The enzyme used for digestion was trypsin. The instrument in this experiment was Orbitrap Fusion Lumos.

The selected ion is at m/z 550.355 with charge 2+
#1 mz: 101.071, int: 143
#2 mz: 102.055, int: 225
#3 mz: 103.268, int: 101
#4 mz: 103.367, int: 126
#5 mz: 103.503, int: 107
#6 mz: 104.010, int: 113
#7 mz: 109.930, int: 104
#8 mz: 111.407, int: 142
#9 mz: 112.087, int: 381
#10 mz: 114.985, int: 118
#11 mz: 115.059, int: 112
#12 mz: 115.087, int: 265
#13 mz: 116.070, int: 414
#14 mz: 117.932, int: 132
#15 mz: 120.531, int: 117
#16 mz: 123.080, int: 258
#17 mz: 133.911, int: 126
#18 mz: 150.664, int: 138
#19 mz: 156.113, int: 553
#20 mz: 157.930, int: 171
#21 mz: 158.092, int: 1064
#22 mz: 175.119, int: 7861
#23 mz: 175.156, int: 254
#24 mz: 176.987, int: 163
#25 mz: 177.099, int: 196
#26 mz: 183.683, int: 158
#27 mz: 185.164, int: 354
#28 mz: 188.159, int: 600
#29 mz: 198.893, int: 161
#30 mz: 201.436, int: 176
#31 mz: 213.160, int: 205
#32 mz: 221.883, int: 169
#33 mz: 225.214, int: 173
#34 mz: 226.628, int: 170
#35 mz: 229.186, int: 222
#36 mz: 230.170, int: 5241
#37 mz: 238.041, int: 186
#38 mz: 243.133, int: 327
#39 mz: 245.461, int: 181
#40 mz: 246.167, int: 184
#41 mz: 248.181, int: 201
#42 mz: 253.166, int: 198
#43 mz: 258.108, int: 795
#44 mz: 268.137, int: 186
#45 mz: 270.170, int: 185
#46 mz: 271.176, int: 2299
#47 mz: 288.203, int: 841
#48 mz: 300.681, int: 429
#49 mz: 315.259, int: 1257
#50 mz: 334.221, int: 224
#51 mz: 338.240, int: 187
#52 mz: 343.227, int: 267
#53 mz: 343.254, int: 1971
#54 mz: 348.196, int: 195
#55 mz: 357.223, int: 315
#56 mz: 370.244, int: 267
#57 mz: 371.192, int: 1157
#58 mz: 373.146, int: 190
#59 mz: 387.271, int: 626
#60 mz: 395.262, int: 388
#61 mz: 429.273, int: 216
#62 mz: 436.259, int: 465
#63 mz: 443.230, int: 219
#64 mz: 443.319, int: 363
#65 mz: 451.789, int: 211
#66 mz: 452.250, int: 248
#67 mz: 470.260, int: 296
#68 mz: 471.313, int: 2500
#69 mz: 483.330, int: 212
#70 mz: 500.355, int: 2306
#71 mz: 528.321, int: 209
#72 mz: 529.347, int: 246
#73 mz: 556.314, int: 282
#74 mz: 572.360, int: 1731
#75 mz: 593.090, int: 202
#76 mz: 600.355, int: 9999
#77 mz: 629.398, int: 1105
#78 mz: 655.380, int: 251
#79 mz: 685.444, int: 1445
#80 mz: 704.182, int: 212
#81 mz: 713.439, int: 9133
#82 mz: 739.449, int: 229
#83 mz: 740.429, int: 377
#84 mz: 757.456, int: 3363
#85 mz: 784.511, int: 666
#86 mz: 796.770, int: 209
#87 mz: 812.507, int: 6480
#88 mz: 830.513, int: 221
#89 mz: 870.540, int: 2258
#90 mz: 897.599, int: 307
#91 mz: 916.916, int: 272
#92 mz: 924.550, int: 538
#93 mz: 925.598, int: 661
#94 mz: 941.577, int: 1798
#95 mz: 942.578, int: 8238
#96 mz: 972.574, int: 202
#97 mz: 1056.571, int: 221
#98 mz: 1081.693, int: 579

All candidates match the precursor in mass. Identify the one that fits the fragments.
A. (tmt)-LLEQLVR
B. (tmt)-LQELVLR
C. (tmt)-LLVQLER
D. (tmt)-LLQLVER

It is B, (tmt)-LQELVLR. Matches (b and y ions) = 6 for A, 12 for B, 4 for C and 4 for D.

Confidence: 99%
Peak annotations:
| m/z | ion |
|---|---|
| 175.12 | y1 |
| 288.20 | y2 |
| 387.27 | y3 |
| 500.36 | y4 |
| 629.40 | y5 |
| 757.46 | y6 |
| 343.25 | b1 |
| 471.31 | b2 |
| 600.36 | b3 |
| 713.44 | b4 |
| 812.51 | b5 |
| 925.60 | b6 |
| 158.09 | y1-NH3 |
| 271.18 | y2-NH3 |
| 370.24 | y3-NH3 |
| 483.33 | y4-NH3 |
| 739.45 | y6-H2O |
| 740.43 | y6-NH3 |
| 315.26 | a1 |
| 443.32 | a2 |
| 572.36 | a3 |
| 685.44 | a4 |
| 784.51 | a5 |
| 897.60 | a6 |
| 185.16 | internal LV-CO |
| 213.16 | internal LV |
| 243.13 | internal EL |
| 258.11 | internal QE |
| 371.19 | internal QEL |
| 470.26 | internal QELV |
| 101.07 | immonium Q |
| 102.06 | immonium E |
| 112.09 | immonium R-NH3 |
| 230.17 | tag ion |